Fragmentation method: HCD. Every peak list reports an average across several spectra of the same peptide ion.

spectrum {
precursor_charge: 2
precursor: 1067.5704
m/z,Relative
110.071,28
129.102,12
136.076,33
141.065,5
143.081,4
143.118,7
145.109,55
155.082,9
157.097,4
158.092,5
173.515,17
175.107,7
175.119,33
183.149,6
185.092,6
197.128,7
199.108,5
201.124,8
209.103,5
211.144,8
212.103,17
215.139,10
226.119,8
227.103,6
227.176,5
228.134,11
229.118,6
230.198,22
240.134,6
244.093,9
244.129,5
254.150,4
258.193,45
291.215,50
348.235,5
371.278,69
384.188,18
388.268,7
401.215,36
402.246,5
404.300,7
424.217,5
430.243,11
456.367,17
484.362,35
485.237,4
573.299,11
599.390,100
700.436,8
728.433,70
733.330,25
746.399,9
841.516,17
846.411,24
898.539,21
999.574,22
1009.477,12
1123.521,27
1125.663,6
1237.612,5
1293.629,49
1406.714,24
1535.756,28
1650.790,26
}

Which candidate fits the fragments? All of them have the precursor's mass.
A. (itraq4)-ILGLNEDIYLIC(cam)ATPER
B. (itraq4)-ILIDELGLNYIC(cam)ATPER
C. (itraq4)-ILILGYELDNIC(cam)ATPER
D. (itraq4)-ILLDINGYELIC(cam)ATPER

The answer is (itraq4)-ILIDELGLNYIC(cam)ATPER, option B. Matched b and y ions: 7 for A, 19 for B, 9 for C and 11 for D.

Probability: 99%
What each peak is: {"b4+": 599.390, "b5+": 728.433, "b2+": 371.278, "intact tag": 145.109, "y11+": 1293.629, "b1+": 258.193, "y3+": 401.215, "b3+": 484.362, "y1+": 175.119, "Y immonium": 136.076, "y13+": 1535.756, "y9+": 1123.521, "y14+": 1650.790, "y6+": 733.330, "y12+": 1406.714, "y7+": 846.411, "a1+": 230.198, "b7+": 898.539, "y3-NH3+": 384.188, "a3+": 456.367, "b6+": 841.516, "y8+": 1009.477, "y5+": 573.299, "internal LN": 228.134, "internal ID-CO": 201.124, "a5+": 700.436, "b9+": 1125.663, "internal PE": 227.103, "internal ID": 229.118, "internal TP": 199.108, "internal LI": 227.176, "y1-NH3+": 158.092, "y4-NH3+": 485.237}